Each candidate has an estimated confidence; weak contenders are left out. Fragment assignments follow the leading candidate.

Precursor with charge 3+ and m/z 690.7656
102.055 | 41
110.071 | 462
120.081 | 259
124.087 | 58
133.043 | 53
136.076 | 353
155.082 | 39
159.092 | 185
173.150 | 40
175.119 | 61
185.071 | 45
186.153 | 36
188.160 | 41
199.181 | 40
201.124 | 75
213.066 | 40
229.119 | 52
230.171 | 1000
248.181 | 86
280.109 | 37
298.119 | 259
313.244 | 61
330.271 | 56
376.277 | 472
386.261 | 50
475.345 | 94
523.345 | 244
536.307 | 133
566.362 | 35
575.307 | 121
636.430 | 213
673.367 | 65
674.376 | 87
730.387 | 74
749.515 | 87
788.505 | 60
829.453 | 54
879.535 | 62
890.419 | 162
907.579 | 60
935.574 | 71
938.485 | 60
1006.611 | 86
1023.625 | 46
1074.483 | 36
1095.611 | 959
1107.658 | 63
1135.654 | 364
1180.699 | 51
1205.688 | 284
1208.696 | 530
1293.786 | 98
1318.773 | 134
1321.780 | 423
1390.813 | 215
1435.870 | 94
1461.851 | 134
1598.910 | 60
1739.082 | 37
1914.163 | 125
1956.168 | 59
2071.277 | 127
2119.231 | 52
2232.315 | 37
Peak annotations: 376.277 [y1], 523.345 [y2], 636.430 [y3], 749.515 [y4], 879.535 [b3], 1095.611 [b5], 1208.696 [b6], 1321.780 [b7], 1180.699 [a6], 1293.786 [a7], 102.055 [imm. E], 120.081 [imm. F], 136.076 [imm. Y], 230.171 [intact tag]
Assignment: (tmt)-YK(tmt)ETDLLILFK(tmt) (0.99)
Modified residues: a TMT 6/10/11-plex tag on the N-terminus, a TMT 6/10/11-plex tag on K2 and a TMT 6/10/11-plex tag on K11
Chemical formula: C91[13C]12H167N16[15N]3O24
Monoisotopic mass: 2069.2745 Da
Explained intensity: 50%
Protein: Lupus La protein (SSB, P05455)
Location: 175-185
Precursor neutral mass: 2069.275 Da

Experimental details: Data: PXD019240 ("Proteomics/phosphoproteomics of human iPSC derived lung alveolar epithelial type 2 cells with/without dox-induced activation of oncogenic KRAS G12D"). Origin (species): Homo sapiens. Recorded for this sample: strain: iPSC line with NKX2-1 GFP and SFTPC tdTomato reporters; material: iPSC-derived alveolar epithelial type 2 cells; genotype: doxycycline-inducible KRAS G12D in AAVS1; extract: whole proteome; tmt mix: doxycycline vs vehicle. Enzyme: trypsin. Tandem mass spectra were obtained on Q Exactive HF-X. These are deconvoluted peaks, so an ion of higher charge, the precursor included, can appear at its 1+ m/z.